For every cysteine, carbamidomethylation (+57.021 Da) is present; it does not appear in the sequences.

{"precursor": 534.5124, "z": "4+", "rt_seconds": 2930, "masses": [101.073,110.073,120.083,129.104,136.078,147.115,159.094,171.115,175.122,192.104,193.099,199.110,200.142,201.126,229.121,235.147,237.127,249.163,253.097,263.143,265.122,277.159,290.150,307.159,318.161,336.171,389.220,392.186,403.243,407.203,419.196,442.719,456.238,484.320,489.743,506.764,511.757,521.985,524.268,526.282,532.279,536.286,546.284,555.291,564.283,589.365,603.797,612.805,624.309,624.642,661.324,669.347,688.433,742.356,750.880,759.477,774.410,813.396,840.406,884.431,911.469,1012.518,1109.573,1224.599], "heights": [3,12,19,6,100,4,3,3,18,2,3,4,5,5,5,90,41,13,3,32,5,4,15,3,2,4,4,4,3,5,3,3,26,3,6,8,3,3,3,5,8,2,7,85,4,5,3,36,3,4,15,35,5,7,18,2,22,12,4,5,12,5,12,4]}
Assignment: TYNIDHFVNFAAESHVDR
Chance of being right: 0.99
Modified residues: none; Theoretical neutral mass: 2133.9868 Da; Share of listed intensity explained: 33%; Backbone bonds with an ion: 9 of 17; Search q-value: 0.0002; Species: Carnobacterium divergens; Measured neutral mass: 2134.020 Da; Residues the ladder does not order: T1-Y2, N3-F10
Peak assignments: imm. Y at 136.078; a2 at 237.127; imm. F at 120.083; y1 at 175.122; y2 at 290.150; imm. H at 110.073; y7 at 813.396; y6 at 742.356; y8 at 884.431; y4 at 526.282; b2 at 265.122; y7++ at 407.203; y3 at 389.220; y16+++ 13C at 624.642; y5++ at 307.159; y16+++ at 624.309; y8++ at 442.719
Apparently also in the isolation window: VYIDPTHLELEDR (3+), giving b2 at 263.143; y3 at 419.196; y4 at 532.279; y5 at 661.324; y6 at 774.410; y7 at 911.469; y8 at 1012.518; y9 at 1109.573; y10 at 1224.599

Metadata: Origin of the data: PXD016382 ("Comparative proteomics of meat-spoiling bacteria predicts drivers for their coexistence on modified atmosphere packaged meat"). Enzyme: trypsin. Instrument = Q Exactive HF-X; fragmentation = HCD.